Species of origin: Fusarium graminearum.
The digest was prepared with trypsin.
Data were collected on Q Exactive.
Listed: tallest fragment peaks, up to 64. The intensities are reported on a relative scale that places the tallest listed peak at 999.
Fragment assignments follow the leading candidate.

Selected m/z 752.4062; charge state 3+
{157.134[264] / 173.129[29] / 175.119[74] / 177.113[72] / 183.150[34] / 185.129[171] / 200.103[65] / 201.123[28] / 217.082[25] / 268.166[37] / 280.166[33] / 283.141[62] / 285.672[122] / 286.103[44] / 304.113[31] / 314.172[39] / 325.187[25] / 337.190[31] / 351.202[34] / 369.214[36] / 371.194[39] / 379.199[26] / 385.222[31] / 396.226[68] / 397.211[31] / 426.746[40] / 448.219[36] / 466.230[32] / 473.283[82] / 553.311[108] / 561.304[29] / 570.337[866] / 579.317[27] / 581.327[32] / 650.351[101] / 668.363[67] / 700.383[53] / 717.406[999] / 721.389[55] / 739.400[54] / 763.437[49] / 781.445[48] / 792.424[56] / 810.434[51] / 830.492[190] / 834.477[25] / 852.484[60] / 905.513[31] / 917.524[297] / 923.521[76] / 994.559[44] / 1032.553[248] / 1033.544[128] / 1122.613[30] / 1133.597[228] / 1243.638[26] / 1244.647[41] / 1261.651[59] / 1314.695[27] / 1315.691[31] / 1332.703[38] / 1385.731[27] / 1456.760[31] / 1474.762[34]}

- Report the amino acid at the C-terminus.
  R, arginine.

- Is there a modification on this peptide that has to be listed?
  Nope.

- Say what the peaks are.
  175.119 y1+ +R | 473.283 y4+ +ANL | 570.337 y5+ +P | 285.672 y5++ | 717.406 y6+ +F | 830.492 y7+ +I | 917.524 y8+ +S | 1032.553 y9+ +D | 1133.597 y10+ +T | 1261.651 y11+ +Q | 1332.703 y12+ +A | 1474.762 y14+ +AA | 185.129 b2+ +AI | 314.172 b3+ +E | 371.194 b4+ +G | 581.327 b6+ +PL | 668.363 b7+ +S | 781.445 b8+ +I | 852.484 b9+ +A | 923.521 b10+ +A | 994.559 b11+ +A | 1122.613 b12+ +Q | 385.222 y3-NH3+ | 553.311 y5-NH3+ | 700.383 y6-NH3+ | 1243.638 y11-H2O+ | 1314.695 y12-H2O+ | 1385.731 y13-H2O+ | 1456.760 y14-H2O+ | 650.351 b7-H2O+ | 763.437 b8-H2O+ | 834.477 b9-H2O+ | 905.513 b10-H2O+ | 157.134 a2+ | 173.129 internal LS-CO | 200.103 internal AQ | 201.123 internal LS | 217.082 internal TD | 268.166 internal GPL | 283.141 internal PAN | 286.103 internal TDS-H2O | 304.113 internal TDS | 396.226 internal PANL | 397.211 internal IEGP | 1315.691 y12-H2O+ isotope

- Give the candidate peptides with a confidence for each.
  1. AIEGPLSIAAAQTDSIFPANLR | 99%

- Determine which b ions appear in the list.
  b2, b3, b4, b6, b7, b8, b9, b10, b11 and b12.